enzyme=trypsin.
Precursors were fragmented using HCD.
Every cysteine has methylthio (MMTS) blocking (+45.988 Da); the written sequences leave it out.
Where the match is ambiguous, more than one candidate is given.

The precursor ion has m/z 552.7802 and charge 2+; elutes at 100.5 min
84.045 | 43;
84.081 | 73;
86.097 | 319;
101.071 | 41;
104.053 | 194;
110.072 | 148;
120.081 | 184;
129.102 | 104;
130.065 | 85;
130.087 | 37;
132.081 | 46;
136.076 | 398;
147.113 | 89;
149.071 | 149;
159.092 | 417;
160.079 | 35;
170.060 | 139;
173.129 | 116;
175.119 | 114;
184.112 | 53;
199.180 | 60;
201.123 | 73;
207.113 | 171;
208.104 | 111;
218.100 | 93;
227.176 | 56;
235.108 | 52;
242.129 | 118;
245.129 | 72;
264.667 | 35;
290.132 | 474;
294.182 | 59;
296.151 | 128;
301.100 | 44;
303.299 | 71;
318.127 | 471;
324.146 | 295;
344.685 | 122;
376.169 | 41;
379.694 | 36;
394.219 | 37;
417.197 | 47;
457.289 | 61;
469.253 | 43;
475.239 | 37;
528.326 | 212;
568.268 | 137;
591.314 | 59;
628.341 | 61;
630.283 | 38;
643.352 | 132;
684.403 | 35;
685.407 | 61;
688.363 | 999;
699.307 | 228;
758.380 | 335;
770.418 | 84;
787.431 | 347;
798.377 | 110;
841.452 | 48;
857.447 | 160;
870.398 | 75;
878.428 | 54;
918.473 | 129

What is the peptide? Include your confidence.
WMVPTSVER (0.99)

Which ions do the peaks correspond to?
688.36 (y6), 290.13 (a2), 318.13 (b2), 159.09 (imm(W)), 787.43 (y7), 104.05 (imm(M)), 918.47 (y8), 344.69 (y6++), 175.12 (y1), 591.31 (y5), 417.20 (b3), 84.05 (imm(E-H2O)), 394.22 (y7++)

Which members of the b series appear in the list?
b2 and b3.

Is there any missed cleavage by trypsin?
None.

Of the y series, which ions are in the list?
y1, y5, y6, y7 and y8.

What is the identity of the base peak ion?
The ion observed at m/z 688.363 is y6. It represents the last 6 residues (PTSVER), charge 1+.